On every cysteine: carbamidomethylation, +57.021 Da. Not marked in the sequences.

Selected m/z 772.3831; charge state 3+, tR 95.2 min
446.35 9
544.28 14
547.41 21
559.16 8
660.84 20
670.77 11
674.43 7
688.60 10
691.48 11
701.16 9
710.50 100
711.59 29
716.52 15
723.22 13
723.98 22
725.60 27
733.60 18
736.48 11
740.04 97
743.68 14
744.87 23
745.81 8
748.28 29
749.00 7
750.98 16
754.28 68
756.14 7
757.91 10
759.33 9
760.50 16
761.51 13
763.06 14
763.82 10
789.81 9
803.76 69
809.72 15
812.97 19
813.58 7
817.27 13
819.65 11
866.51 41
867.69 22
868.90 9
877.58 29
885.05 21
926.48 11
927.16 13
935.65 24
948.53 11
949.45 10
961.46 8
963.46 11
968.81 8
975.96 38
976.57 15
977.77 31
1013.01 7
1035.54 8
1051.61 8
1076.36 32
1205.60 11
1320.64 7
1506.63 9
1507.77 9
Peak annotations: 446.35 is y4+, 547.41 is y5+, 710.50 is y6+, 809.72 is y7+, 866.51 is y8+, 749.00 is y13++, 812.97 is y15++, 877.58 is y16++, 927.16 is y17++, 977.77 is y18++, 701.16 is y19+++, 691.48 is b6+, 748.28 is b7+, 948.53 is b9+, 1205.60 is b11+, 1320.64 is b12+, 660.84 is b12++, 725.60 is b13++, 1506.63 is b14+, 754.28 is b14++, 803.76 is b15++, 885.05 is b16++, 935.65 is b17++, 1035.54 is b19++, 740.04 is y13-H2O++, 968.81 is y18-H2O++, 544.28 is b5-H2O+, 674.43 is b6-NH3+, 716.52 is b13-H2O++, 744.87 is b14-H2O++, 975.96 is b18-H2O++, 1076.36 is b10+ or b20-H2O++, 711.59 is y6+ iso1, 867.69 is y8+ iso1, 1507.77 is b14+ iso1
Potential peptides:
1) (fo)-SVFTVEGAEKEDEGVYTVTVK (85%)
Elemental formula: C102H159N23O38
Monoisotopic mass: 2314.1216 Da
Mass error: +2.5 ppm
Bonds covered: 16 of 20
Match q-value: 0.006
Observed mass: 2314.127 Da
Order taken from the database: S1-V2, K10-E11, V18-T19, V20-K21

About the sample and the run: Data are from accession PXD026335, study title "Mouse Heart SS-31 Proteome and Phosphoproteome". Organism: Mus musculus. Sample conditions: material: heart; extract: phosphopeptide enrichment (Fe-IMAC); method: LTQ Orbitrap Velos, CID ion trap MS/MS. Protease used: trypsin. Spectra were acquired by CID fragmentation. Fragment masses are of low resolution, good to about 0.5 m/z.